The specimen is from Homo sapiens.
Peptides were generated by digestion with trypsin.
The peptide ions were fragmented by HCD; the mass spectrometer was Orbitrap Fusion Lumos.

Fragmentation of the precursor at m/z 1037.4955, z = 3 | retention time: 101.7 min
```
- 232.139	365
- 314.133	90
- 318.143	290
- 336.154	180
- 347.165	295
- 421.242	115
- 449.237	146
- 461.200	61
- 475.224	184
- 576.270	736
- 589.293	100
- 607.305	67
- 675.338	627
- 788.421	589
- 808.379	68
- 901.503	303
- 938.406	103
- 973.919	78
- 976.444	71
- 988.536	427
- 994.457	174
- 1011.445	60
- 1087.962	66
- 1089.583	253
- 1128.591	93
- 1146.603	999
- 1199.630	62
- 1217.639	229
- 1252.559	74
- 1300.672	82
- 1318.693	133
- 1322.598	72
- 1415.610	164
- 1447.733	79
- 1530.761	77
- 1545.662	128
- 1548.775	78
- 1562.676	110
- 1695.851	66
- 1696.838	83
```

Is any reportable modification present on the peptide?
Modified: yes (deamidation on N27).

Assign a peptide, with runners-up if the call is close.
ATYIGTSNWSGNYFTETAGTSLLVTQN(+0.98)GR - confident

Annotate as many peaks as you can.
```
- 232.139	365 y2
- 314.133	90 ?
- 318.143	290 b3-H2O
- 336.154	180 b3
- 347.165	295 y3
- 421.242	115 a4
- 449.237	146 b4
- 461.200	61 ?
- 475.224	184 y4
- 576.270	736 y5
- 589.293	100 b6-H2O
- 607.305	67 b6
- 675.338	627 y6
- 788.421	589 y7
- 808.379	68 b8
- 901.503	303 y8
- 938.406	103 ?
- 973.919	78 ?
- 976.444	71 b9-H2O
- 988.536	427 y9
- 994.457	174 b9
- 1011.445	60 ?
- 1087.962	66 ?
- 1089.583	253 y10
- 1128.591	93 y11-H2O
- 1146.603	999 y11
- 1199.630	62 y12-H2O
- 1217.639	229 y12
- 1252.559	74 b12
- 1300.672	82 y13-H2O
- 1318.693	133 y13
- 1322.598	72 y25-H2O^2
- 1415.610	164 b13
- 1447.733	79 y14
- 1530.761	77 y15-H2O
- 1545.662	128 b14-NH3
- 1548.775	78 y15
- 1562.676	110 b14
- 1695.851	66 y16
- 1696.838	83 ?
```